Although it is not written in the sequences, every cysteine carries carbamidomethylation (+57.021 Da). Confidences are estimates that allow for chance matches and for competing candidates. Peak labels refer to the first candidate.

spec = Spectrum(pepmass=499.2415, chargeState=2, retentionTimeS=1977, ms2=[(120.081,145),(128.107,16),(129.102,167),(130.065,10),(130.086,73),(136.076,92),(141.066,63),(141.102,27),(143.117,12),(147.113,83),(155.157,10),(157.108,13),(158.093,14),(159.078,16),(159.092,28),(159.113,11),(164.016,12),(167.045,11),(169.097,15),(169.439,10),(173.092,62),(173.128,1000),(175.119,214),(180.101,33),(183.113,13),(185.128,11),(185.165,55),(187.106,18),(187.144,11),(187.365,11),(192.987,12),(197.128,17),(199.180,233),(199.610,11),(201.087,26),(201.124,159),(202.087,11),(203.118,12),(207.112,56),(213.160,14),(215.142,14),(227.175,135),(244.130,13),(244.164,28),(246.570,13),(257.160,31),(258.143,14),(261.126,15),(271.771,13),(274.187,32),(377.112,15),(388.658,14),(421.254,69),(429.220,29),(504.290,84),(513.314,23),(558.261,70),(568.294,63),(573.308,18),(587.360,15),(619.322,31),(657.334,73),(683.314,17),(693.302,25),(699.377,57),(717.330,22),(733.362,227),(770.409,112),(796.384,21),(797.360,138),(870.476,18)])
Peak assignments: y_1 +R = 175.12, y_2 +V = 274.19, y_3 +F = 421.25, y_4 +M[Oxidation] = 568.29, y_5 +D = 683.31, y_6 +N = 797.36, b_2 +SL = 201.12, y_1-H2O = 157.11, y_1-NH3 = 158.09, y_2-NH3 = 257.16, y_4-CH4SO = 504.29, y_5-CH4SO = 619.32, y_6-CH4SO = 733.36, b_2-H2O = 183.11, a_2 = 173.13, NDM[Oxidation] internal = 377.11, immonium F = 120.08
Rank 1: SLNDM[Oxidation]FVR - 0.99
Mods: oxidation on M5 | Error: -1.4 ppm | Share of listed intensity explained: 53% | Bonds covered: 6 of 7 | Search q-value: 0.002 | Neutral mass: 996.468 Da | Order not shown by the fragments: S1-L2

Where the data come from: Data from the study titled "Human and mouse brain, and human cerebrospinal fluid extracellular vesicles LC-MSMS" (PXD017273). Species in the dataset: Homo sapiens and Mus musculus. The study develops and quality-controls protocols for separating extracellular vesicles from human and mouse brain tissue and from human cerebrospinal fluid, characterising them biophysically and by proteomics. This deposited run covers the proteome of extracellular vesicles isolated from human cerebrospinal fluid. Recorded for this sample: material: cerebrospinal fluid extracellular vesicles; extract: phosphatidylserine affinity capture (MagCapture), in-gel digestion. enzyme=trypsin. Spectra from Q Exactive HF, fragmentation method HCD.